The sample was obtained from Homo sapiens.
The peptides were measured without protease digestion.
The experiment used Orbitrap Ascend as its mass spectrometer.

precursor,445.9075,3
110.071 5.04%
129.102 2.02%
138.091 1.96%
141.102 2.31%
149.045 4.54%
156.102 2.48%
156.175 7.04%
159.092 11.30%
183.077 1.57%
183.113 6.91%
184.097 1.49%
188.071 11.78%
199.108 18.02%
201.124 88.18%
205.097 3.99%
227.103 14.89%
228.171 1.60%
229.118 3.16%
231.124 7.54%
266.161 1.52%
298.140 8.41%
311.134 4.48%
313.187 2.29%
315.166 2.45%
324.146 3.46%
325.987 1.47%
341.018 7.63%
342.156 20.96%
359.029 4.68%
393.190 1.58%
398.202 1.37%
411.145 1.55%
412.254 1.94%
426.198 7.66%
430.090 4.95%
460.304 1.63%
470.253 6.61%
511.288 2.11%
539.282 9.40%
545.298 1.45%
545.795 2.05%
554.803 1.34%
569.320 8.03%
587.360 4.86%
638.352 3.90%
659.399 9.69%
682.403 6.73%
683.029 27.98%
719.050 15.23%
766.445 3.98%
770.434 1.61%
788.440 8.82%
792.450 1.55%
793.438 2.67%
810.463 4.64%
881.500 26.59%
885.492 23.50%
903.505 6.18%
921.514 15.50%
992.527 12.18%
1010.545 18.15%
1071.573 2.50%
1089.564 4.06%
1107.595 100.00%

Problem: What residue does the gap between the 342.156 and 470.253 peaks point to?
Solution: Gap: 128.097 | Match: lysine (K) | Residue mass: 128.095

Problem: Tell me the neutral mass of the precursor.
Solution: Applying (m/z − 1.00728) × 3 yields 1334.701 Da.

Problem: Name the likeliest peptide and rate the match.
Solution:
  DLPEAQIVKHW: 0.99

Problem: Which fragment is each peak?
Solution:
y1 205.097
y2 342.156
y3 470.253
y4 569.320
y5 682.403
y6 810.463
y7 881.500
y8 1010.545
y9 1107.595
b2 229.118
y2-H2O 324.146
y6-NH3 793.438
y8-H2O 992.527
y9-H2O++ 545.298
a2 201.124
internal PE-CO 199.108
internal PE 227.103
internal VK 228.171
internal KH 266.161
internal PEA 298.140
internal AQI 313.187
internal AQIV 412.254
internal PEAQ 426.198
internal PEAQI 539.282
internal PEAQIV 638.352
H immonium 110.071
W immonium 159.092

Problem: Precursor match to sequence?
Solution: A theoretical m/z of 445.9067 puts the error at +1.8 ppm.

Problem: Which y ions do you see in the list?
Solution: y1, y2, y3, y4, y5, y6, y7, y8 and y9.

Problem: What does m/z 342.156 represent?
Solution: m/z 342.156 = y2; the last 2 residues (HW), charge 1+.